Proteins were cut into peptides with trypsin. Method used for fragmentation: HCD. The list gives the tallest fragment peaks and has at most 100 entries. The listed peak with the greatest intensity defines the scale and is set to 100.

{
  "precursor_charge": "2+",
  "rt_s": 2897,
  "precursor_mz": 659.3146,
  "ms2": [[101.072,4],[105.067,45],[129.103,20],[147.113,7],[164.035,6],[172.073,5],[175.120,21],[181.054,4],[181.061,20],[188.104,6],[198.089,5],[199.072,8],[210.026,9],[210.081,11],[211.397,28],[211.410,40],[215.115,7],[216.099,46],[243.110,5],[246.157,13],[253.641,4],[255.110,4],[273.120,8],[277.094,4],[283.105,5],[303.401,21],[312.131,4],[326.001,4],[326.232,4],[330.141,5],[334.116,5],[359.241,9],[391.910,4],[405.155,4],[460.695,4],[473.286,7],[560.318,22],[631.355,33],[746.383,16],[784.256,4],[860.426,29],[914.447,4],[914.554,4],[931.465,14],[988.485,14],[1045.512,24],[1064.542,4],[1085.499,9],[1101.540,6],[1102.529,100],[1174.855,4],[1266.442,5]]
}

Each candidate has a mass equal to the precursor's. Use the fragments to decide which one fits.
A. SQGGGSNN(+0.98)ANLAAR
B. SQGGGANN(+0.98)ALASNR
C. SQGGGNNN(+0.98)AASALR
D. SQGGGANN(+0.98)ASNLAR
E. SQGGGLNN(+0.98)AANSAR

Candidate D.

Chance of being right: 0.98
Peak labels: 1102.529 (y12), 216.099 (b2), 631.355 (y6), 860.426 (y8), 1045.512 (y11), 560.318 (y5), 175.120 (y1), 746.383 (y7), 988.485 (y10), 931.465 (y9), 246.157 (y2), 1085.499 (y12-NH3), 359.241 (y3), 199.072 (b2-NH3), 273.120 (b3), 473.286 (y4), 188.104 (a2), 172.073 (internal GGG), 243.110 (internal QGG), 330.141 (b4), 198.089 (b2-H2O), 255.110 (b3-H2O), 312.131 (b4-H2O), 101.072 (immonium Q)